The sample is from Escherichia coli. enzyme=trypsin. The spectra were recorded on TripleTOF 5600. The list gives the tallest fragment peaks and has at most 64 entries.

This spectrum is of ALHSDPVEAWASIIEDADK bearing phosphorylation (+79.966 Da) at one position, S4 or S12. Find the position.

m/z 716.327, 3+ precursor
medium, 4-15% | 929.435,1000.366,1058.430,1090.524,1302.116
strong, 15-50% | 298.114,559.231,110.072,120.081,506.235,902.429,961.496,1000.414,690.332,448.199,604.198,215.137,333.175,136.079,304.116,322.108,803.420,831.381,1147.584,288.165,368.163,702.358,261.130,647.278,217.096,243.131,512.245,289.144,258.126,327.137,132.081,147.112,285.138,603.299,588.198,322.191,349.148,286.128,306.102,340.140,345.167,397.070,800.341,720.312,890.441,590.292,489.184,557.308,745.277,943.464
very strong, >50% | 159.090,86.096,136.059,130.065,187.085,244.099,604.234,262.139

What is seen for y9 at 961.496, b9 at 1000.414 and y10 at 1147.584 fits S4 and does not fit S12. Modified at S4: ALHS[+79.9663]DPVEAWASIIEDADK.

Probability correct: 0.99
Fragment annotation: 86.10 L/I immonium, 110.07 H immonium, 147.11 y1, 159.09 W immonium, 258.13 internal AW, 262.14 y2, 322.19 b3, 333.18 y3, 448.20 y4, 489.18 b4, 506.24 b5-H3PO4, 559.23 y5-H2O, 603.30 b6-H3PO4, 690.33 y6, 702.36 b7-H3PO4, 720.31 b13-H2O++, 800.34 b7, 803.42 y7, 890.44 y8, 902.43 b9-H3PO4, 943.46 y9-H2O, 961.50 y9, 1000.41 b9, 1147.58 y10